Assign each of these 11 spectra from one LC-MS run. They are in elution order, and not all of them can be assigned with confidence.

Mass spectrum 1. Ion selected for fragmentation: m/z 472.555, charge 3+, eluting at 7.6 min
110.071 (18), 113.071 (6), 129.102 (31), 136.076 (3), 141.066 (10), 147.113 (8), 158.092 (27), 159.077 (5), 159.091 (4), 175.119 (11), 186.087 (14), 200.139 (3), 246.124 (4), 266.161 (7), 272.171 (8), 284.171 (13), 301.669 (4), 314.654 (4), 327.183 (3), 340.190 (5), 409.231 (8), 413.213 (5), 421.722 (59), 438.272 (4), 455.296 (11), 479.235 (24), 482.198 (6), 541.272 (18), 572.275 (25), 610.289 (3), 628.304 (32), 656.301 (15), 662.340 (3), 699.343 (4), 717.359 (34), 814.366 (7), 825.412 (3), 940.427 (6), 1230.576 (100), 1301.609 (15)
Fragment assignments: 175.12 is y1 +R, 272.17 is y2 +P, 409.23 is y3 +H, 340.19 is y6 2+ +GGR, 421.72 is y7 2+ +Y, 479.24 is y8 2+ +D, 572.28 is y9 2+ +W, 1230.58 is y10 +S, 1301.61 is y11 +A, 186.09 is b2 +NA, 825.41 is y7-NH3, 413.21 is y7-NH3 2+, 158.09 is a2, 141.07 is internal AS-H2O, 159.08 is internal AS, 110.07 is H immonium, 136.08 is Y immonium, 159.09 is W immonium
ID: NASWDYGGRHPR (prob. 0.99)
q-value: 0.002

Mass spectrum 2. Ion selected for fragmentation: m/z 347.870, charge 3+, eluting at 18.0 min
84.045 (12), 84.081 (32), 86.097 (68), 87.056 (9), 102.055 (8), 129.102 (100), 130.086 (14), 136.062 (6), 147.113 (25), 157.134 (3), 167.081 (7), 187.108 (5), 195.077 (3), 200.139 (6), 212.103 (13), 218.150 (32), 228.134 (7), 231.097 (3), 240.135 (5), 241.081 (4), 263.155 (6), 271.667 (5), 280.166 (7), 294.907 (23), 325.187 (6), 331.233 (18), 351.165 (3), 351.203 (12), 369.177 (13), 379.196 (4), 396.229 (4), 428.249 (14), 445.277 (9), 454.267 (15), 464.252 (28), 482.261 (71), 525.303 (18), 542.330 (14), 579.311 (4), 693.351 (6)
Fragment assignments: 147.11 is y1 +K, 218.15 is y2 +A, 331.23 is y3 +L, 445.28 is y4 +N, 542.33 is y5 +P, 271.67 is y5 2+, 129.10 is y1-H2O, 130.09 is y1-NH3, 200.14 is y2-H2O, 428.25 is y4-NH3, 525.30 is y5-NH3, 263.16 is y5-NH3 2+, 241.08 is b2-H2O, 369.18 is b3-H2O, 482.26 is b4-H2O, 579.31 is b5-H2O, 693.35 is b6-H2O, 102.06 is a1, 231.10 is a2, 212.10 is internal PN, 228.13 is internal NL, 325.19 is internal LPN, 84.05 is E-H2O immonium, 84.08 is K-NH3 immonium, 86.10 is L/I immonium, 87.06 is N immonium
ID: EEKLPNLAK (prob. 0.99)
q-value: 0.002

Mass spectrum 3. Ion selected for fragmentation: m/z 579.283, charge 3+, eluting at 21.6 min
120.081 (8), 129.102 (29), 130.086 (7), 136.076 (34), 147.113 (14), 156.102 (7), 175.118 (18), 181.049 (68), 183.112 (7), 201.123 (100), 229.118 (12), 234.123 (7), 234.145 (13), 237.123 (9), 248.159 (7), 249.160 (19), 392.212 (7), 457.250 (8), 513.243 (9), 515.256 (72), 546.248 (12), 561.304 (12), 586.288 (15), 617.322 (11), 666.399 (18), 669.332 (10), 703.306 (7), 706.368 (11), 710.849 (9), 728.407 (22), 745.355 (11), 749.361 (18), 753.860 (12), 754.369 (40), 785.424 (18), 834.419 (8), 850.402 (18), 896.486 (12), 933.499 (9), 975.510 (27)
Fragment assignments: 175.12 is y1 +R, 666.40 is y5, 975.51 is y8 +GHD, 753.86 is y13 2+, 229.12 is b2 +DI, 745.36 is y13-NH3 2+, 201.12 is a2
ID: DISGC[Carbamidomethyl]QVGHDHQILR selected as M+1 (prob. 0.55)

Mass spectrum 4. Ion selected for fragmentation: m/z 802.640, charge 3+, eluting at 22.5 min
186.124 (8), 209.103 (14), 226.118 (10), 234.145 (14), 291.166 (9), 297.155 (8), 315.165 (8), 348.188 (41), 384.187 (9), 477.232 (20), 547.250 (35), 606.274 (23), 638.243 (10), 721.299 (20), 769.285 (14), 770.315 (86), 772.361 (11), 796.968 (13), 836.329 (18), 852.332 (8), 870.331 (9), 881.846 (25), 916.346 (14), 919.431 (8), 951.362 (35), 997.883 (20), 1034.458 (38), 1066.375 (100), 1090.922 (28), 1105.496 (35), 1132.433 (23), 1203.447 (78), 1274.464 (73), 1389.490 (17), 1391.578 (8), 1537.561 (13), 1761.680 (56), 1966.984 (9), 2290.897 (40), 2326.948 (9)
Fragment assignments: 234.15 is y2 +SK, 291.17 is y3 +G, 348.19 is y4 +G, 477.23 is y5 +E, 606.27 is y6 +E, 721.30 is y7 +D, 836.33 is y8 +D, 951.36 is y9 +D, 1066.38 is y10 +D, 1203.45 is y11 +H, 1274.46 is y12 +A, 1389.49 is y13 +D, 1761.68 is y16 +PQF, 186.12 is b2 +KG, 315.17 is b3 +E, 870.33 is b7, 1132.43 is b9 +FD, 297.16 is b3-H2O, 547.25 is b5-H3PO4, 772.36 is b7-H3PO4, 852.33 is b7-H2O, 919.43 is b8-H3PO4, 1034.46 is b9-H3PO4, 1105.50 is b10-H3PO4, 916.35 is b16-H3PO4 2+, 796.97 is parent-NH3 3+, 209.10 is internal AH, 226.12 is internal PQ
ID: KGEYS[Phospho]PQFDAHDDDDEEGGSK (prob. 0.99)

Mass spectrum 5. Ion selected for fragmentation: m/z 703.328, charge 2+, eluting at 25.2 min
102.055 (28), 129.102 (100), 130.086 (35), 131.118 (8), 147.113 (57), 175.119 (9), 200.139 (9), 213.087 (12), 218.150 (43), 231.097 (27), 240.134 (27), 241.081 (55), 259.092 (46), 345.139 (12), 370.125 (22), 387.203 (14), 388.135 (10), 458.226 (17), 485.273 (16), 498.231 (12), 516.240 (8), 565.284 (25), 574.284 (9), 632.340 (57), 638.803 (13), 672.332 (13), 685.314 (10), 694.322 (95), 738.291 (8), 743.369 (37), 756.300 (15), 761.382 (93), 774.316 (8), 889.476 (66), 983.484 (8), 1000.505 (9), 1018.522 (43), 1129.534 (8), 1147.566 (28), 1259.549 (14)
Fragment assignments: 147.11 is y1 +K, 218.15 is y2 +A, 485.27 is y5 +D[Dehydrated]GL, 632.34 is y6 +F, 761.38 is y7 +E, 889.48 is y8 +K, 1018.52 is y9 +E, 1147.57 is y10 +E, 574.28 is y10 2+, 638.80 is y11 2+ +E, 259.09 is b2 +EE, 388.14 is b3 +E, 774.32 is b6 +EKE, 1259.55 is b11, 129.10 is y1-H2O, 130.09 is y1-NH3, 200.14 is y2-H2O, 743.37 is y7-H2O, 1000.51 is y9-H2O, 565.28 is y10-H2O 2+, 241.08 is b2-H2O, 370.13 is b3-H2O, 756.30 is b6-H2O, 102.06 is a1, 231.10 is a2, 694.32 is parent-H2O 2+
ID: EEEEKEFD[Dehydrated]GLAK (prob. 0.85)
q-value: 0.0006

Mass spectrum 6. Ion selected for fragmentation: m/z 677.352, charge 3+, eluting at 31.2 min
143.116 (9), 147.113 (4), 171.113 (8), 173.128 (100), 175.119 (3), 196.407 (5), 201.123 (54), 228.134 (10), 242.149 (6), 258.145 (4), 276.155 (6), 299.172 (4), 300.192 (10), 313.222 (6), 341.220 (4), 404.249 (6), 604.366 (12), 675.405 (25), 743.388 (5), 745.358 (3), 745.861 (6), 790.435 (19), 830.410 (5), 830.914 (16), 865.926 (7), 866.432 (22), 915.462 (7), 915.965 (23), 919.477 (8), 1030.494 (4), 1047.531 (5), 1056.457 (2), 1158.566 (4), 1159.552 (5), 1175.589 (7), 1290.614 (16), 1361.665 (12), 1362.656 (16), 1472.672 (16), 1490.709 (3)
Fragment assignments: 147.11 is y1 +K, 276.16 is y2 +E, 404.25 is y3 +K, 604.37 is y5 +SL, 675.41 is y6 +A, 790.44 is y7 +N[Deamidated], 919.48 is y8 +E, 1047.53 is y9 +Q, 1175.59 is y10 +Q, 1290.61 is y11 +D, 1361.67 is y12 +A, 745.36 is y13 2+ +Q, 830.41 is y15 2+ +GL, 865.93 is y16 2+ +A, 915.46 is y17 2+ +V, 201.12 is b2 +TV, 300.19 is b3 +V, 258.15 is y2-H2O, 1030.49 is y9-NH3, 1158.57 is y10-NH3, 1472.67 is y13-NH3, 173.13 is a2, 171.11 is internal VA, 228.13 is internal VAG, 242.15 is internal LQ, 299.17 is internal GLQ, 341.22 is internal VAGL
ID: TVVAGLQADQQEN[Deamidated]ASLKEK (prob. 0.99)
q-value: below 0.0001

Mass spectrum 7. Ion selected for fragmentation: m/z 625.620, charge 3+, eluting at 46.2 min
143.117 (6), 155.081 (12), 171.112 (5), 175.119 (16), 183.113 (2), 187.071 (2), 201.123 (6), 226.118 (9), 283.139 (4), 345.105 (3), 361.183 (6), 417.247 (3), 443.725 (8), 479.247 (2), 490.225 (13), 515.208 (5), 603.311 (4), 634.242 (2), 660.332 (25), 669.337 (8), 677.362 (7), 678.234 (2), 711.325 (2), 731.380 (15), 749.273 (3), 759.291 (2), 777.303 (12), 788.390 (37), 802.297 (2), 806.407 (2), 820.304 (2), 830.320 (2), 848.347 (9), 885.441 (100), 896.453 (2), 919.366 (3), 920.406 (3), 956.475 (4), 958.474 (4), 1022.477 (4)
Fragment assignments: 175.12 is y1 +R, 361.18 is y3 +AD, 490.23 is y4 +E, 603.31 is y5 +I, 660.33 is y6 +G, 788.39 is y8 +GA, 885.44 is y9 +P, 956.48 is y10 +A, 171.11 is b2 +VA, 515.21 is b6, 777.30 is b8 +FD, 848.35 is b9 +A, 919.37 is b10 +A, 759.29 is b8-H2O, 830.32 is b9-H2O, 143.12 is a2, 155.08 is internal PG, 187.07 is internal AD, 226.12 is internal APG, 283.14 is internal PGAG, 345.11 is internal DGGD
ID: VADGGDFDAAAPGAGIEADR (prob. 0.99)
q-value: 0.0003

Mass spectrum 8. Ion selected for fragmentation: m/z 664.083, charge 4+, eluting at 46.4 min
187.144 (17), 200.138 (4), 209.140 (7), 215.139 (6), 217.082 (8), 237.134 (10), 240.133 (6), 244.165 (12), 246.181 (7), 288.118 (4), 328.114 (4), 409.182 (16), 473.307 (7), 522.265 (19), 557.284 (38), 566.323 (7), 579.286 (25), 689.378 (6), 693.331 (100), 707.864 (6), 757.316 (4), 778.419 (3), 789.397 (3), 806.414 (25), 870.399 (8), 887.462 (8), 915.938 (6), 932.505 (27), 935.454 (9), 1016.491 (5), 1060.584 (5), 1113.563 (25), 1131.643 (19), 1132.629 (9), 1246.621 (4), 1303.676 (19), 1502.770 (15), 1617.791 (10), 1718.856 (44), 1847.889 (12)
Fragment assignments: 246.18 is y2 +VK, 473.31 is y4 +NL, 689.38 is y6 +TD, 932.51 is y9 +GSV, 1060.58 is y10 +K, 1131.64 is y11 +A, 566.32 is y11 2+, 1303.68 is y13 +GN[Deamidated], 1502.77 is y15 +AQ, 1617.79 is y16 +D, 1718.86 is y17 +T, 1847.89 is y18 +E, 237.13 is b2 +HV, 409.18 is b4 +GD, 522.27 is b5 +L, 579.29 is b6 +G, 693.33 is b7 +N, 806.41 is b8 +L, 935.45 is b9 +E, 707.86 is y14-NH3 2+, 915.94 is y18-NH3 2+, 789.40 is b8-NH3, 209.14 is a2, 778.42 is a8, 200.14 is internal AK, 217.08 is internal TD, 288.12 is internal TDA
ID: HVGDLGNLETDAQGN[Deamidated]AKGSVTDNLVK (prob. 0.95)
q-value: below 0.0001

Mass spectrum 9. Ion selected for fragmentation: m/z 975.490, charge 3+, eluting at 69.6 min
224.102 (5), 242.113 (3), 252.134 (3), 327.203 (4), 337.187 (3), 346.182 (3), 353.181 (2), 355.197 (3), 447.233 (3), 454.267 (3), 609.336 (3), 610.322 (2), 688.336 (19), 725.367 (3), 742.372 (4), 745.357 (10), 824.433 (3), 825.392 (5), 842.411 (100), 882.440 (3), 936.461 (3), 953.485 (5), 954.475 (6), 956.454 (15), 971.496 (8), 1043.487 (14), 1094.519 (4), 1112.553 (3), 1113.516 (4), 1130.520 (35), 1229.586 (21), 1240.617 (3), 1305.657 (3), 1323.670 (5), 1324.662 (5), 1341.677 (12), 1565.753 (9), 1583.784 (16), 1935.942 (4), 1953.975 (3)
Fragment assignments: 346.18 is y3 +GNR, 447.23 is y4 +T, 688.34 is y7 +PGS, 745.36 is y8 +G, 842.41 is y9 +P, 956.45 is y10 +N, 1043.49 is y11 +S, 1130.52 is y12 +S, 1229.59 is y13 +V, 1583.78 is y17, 1953.98 is y21, 327.20 is b4, 971.50 is b10, 1240.62 is b13 +PAT, 1341.68 is b14 +T, 825.39 is y9-NH3, 1935.94 is y21-H2O, 609.34 is b7-H2O, 610.32 is b7-NH3, 882.44 is b9-H2O, 953.49 is b10-H2O, 954.48 is b10-NH3, 1323.67 is b14-H2O, 1324.66 is b14-NH3, 1565.75 is b17-NH3, 224.10 is internal PGS-H2O, 242.11 is internal PGS, 252.13 is internal PGP, 355.20 is internal PGSI, 454.27 is internal PGSIV
ID: GLGVNSVSWAPATTPGSIVSSNPGPGSTGNR (prob. 0.90)
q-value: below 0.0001

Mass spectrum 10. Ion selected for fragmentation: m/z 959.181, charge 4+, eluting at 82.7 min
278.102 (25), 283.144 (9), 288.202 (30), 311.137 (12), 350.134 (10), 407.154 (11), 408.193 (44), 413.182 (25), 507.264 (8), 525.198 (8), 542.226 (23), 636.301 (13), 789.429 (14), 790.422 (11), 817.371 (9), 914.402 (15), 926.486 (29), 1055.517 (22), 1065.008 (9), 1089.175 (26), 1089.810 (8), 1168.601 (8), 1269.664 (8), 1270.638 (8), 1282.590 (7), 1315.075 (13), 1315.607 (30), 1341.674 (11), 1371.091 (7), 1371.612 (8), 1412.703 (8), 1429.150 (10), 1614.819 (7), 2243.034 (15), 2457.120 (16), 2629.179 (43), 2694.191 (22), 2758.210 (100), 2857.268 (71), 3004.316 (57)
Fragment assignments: -
ID: no confident match

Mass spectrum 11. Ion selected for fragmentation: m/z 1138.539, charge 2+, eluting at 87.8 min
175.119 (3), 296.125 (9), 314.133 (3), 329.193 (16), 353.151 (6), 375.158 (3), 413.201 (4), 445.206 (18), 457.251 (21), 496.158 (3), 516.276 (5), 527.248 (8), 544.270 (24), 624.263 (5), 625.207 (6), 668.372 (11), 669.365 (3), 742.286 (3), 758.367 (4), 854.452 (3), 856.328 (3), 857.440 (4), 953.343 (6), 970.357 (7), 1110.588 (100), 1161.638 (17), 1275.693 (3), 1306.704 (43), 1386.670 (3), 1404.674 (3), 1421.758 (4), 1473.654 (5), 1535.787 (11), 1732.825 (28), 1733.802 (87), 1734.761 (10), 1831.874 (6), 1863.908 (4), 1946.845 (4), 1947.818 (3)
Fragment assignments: 175.12 is y1 +R, 457.25 is y4 +PAN, 857.44 is y8, 1110.59 is y11 +PGV, 1306.70 is y13 +PV, 742.29 is b6, 856.33 is b7 +N, 625.21 is b5-H2O, 953.34 is b8-NH3, 296.13 is internal PSE-H2O, 314.13 is internal PSE, 413.20 is internal PSEV, 527.25 is internal PSEVN
ID: C[Pyro-carbamidomethyl]WPSEVNNPVPGVVETAPANR (prob. 0.35)

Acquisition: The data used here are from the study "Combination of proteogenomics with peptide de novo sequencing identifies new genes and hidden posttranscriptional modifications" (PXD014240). Species sampled: Sordaria macrospora. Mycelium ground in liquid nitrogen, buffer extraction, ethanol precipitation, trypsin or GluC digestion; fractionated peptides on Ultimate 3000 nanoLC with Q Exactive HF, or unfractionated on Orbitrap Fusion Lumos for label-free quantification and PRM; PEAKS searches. enzyme=trypsin.